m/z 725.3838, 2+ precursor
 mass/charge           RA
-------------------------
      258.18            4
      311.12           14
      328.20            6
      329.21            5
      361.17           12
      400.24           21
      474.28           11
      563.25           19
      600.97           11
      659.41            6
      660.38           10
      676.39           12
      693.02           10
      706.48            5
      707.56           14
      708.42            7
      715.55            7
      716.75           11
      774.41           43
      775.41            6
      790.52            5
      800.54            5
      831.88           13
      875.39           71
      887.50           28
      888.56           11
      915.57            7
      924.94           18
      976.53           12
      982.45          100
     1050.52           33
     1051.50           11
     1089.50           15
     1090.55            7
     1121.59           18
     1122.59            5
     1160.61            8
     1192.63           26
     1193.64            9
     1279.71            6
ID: [Carbamidomethyl]-ISAAYLNWLADR
Confidence in the match: 0.85
Chemical formula: C66H100N18O19 | Calculated mass: 1448.7412 Da | Precursor mass error: +8.2 ppm | Share of listed intensity explained: 56% | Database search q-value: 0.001 | Protein match: Trehalose monomycolate exporter MmpL3 (mmpL3, P9WJV5) | Organism: Mycobacterium tuberculosis | Residues the ladder does not order: D11-R12
Fragment assignments:
y6 774.41
y8 1050.52
y7 887.50
y10 1192.63
b4 400.24
b5 563.25
y9 1121.59
b9 1089.50
b3-H2O 311.12
b6 676.39
y3 361.17
b8 976.53
y4 474.28
y7 M+1 888.56
y8 M+1 1051.50
y5 660.38
y10 M+1 1193.64
b10 1160.61
b9 M+1 1090.55
y6 M+1 775.41
y11 1279.71
b6-NH3 659.41
b3 329.21
y9 M+1 1122.59
b7 790.52
b2 258.18

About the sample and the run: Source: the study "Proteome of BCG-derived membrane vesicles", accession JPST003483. The sample originates from Mycobacterium tuberculosis variant bovis BCG. The proteomes of membrane vesicles (extracellular vesicles) from Mycobacterium bovis BCG were compared between two culture conditions: static culture in Sauton's medium, used for vaccine production, and planktonic culture in Mueller-Hinton II broth. Two samples came from each condition. The sample: strain: BCG; material: membrane vesicles; extract: SDS-PAGE in-gel tryptic digest. The peptides result from digestion with trypsin. The instrument in this experiment was LTQ Orbitrap Velos Pro. Fragments were measured at unit resolution, so match them within 0.5 m/z.